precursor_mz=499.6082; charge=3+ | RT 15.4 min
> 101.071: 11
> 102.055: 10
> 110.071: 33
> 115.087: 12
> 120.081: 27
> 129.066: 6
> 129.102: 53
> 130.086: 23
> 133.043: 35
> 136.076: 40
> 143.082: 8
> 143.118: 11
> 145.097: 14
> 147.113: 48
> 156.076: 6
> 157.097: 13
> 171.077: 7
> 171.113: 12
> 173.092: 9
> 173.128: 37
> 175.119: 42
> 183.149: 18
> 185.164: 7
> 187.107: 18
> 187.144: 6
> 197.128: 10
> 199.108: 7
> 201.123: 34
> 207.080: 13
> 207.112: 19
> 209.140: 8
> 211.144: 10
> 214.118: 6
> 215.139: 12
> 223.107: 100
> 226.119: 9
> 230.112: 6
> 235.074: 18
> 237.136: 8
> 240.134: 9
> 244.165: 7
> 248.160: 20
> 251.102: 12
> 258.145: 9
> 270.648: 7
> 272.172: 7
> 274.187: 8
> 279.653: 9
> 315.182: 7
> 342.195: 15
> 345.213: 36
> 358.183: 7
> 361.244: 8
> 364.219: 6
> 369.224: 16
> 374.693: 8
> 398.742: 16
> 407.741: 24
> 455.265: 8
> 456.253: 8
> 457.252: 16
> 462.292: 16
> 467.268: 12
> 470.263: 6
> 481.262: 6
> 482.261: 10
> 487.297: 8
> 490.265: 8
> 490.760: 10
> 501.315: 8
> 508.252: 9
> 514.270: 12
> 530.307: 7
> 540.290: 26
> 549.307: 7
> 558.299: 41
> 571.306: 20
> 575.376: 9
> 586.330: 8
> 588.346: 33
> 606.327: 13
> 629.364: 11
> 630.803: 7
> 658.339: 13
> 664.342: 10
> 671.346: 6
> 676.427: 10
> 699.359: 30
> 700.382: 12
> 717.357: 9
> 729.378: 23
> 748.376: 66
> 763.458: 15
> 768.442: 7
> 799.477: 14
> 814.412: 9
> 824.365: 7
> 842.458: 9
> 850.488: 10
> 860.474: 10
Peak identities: y1 (147.11) | y2 (248.16) | y3 (345.21) | y5 (571.31) | y6 (658.34) | y7 (729.38) | y8 (842.46) | y9²⁺ (470.26) | b3 (358.18) | b4 (457.25) | b5 (558.30) | b5²⁺ (279.65) | b7 (768.44) | y1-H2O (129.10) | y1-NH3 (130.09) | b5-H2O (540.29) | b5-H2O²⁺ (270.65) | a5 (530.31) | imm(E) (102.06)
ID: RNSVTPLASPEPTK (confidence 0.99)
PTMs: none
Formula: C64H109N19O22
Monoisotopic mass: 1495.7995 Da
Precursor error: +2.2 ppm
Share of listed intensity explained: 24%
Bonds covered: 10 of 13
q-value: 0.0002
Species: Homo sapiens

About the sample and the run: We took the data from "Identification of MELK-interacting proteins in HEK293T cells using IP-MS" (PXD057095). Sample source (organism): Homo sapiens. Conditions of this sample: strain: HEK293T; material: cell lysate; extract: anti-FLAG immunoprecipitate, 3×FLAG peptide eluate; time: 48 h after transfection. Protease used: trypsin. MS/MS on Q Exactive HF, fragmentation by HCD.